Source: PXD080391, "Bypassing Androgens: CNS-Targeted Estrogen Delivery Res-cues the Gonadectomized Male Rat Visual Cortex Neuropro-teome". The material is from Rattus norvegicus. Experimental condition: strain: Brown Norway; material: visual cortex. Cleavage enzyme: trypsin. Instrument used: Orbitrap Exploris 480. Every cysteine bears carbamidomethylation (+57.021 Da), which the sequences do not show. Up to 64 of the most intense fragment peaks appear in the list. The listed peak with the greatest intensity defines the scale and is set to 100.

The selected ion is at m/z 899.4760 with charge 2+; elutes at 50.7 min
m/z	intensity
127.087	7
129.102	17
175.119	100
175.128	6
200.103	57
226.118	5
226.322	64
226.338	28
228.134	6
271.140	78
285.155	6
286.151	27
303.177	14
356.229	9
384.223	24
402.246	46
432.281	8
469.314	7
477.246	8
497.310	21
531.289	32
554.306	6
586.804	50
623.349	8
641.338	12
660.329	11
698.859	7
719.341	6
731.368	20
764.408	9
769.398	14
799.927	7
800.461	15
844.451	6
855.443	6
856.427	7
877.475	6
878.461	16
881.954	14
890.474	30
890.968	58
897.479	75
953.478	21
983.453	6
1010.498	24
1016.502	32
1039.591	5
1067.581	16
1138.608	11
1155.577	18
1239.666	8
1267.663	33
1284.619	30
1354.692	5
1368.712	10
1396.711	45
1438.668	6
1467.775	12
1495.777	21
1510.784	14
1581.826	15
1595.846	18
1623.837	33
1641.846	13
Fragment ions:
175.119,y1
303.177,y2
402.246,y3
531.289,y4
660.329,y5
731.368,y6
844.451,y7
1016.502,y9
586.804,y10²⁺
764.408,y13²⁺
799.927,y14²⁺
200.103,b2
271.140,b3
384.223,b4
497.310,b5
897.479,b8
1067.581,b10
1267.663,b12
1396.711,b13
698.859,b13²⁺
1495.777,b14
1623.837,b15
286.151,y2-NH3
1155.577,y10-NH3
1284.619,y11-NH3
1510.784,y13-NH3
1581.826,y14-NH3
855.443,y15-NH3²⁺
356.229,a4
469.314,a5
1039.591,a10
1239.666,a12
1368.712,a13
1467.775,a14
1595.846,a15
890.474,p-H2O²⁺
890.968,p-NH3²⁺
228.134,int. VQ
Best match: AQALLERDGLAEEVQR, 99%
Formula: C75H128N24O27 | Theoretical neutral mass: 1796.9381 Da | Error: -0.3 ppm | Matched intensity: 75% | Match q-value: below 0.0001 | Protein match: Alpha-internexin (Ina, P23565)